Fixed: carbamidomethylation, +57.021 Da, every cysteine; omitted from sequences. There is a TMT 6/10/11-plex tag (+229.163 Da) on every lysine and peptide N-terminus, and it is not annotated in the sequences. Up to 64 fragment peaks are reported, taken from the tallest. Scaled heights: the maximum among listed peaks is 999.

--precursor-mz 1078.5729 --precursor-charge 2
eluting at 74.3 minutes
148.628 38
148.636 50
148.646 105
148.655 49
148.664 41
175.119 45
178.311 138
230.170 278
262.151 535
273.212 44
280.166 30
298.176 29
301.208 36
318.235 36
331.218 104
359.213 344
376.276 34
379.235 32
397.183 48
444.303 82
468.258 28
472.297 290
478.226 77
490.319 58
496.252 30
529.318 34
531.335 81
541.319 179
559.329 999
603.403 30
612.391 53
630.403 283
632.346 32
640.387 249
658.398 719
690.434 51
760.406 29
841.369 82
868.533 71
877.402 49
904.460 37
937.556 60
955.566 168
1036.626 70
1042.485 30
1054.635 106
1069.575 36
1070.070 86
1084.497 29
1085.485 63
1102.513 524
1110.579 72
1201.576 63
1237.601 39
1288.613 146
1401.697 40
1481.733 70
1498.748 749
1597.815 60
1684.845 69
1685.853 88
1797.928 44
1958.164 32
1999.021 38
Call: ELSVPISVPQGNVETDSR (confidence 0.99)
Mods: only the fixed ones | Molecular formula: C89[13C]4H155N24[15N]O33 | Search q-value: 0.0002
Peak identities:
175.119 → y_1
230.170 → cleaved tag
262.151 → y_2
280.166 → int. PIS-H2O
298.176 → int. PIS
331.218 → a_1
359.213 → b_1
397.183 → int. PQGN
444.303 → a_2
472.297 → b_2
478.226 → y_4
496.252 → int. PQGNV
531.335 → a_3
541.319 → b_3-H2O
559.329 → b_3
630.403 → a_4
640.387 → b_4-H2O
658.398 → b_4
868.533 → b_6
877.402 → y_8
937.556 → b_7-H2O
955.566 → b_7
1036.626 → b_8-H2O
1054.635 → b_8
1069.575 → precursor-H2O++
1070.070 → precursor-NH3++
1084.497 → y_10-H2O
1085.485 → y_10-NH3
1102.513 → y_10
1201.576 → y_11
1288.613 → y_12
1401.697 → y_13
1481.733 → y_14-NH3
1498.748 → y_14
1597.815 → y_15
1684.845 → y_16
1685.853 → y_16 iso1
1797.928 → y_17

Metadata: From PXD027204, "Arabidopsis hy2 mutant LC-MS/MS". The sample originates from Arabidopsis thaliana. Sample details: strain: Col-4; material: seedlings; genotype: wild type; medium: half-strength Murashige and Skoog, 1% sucrose, agar; fraction: 5. The protease used was trypsin. These are HCD spectra acquired on Orbitrap Fusion Lumos.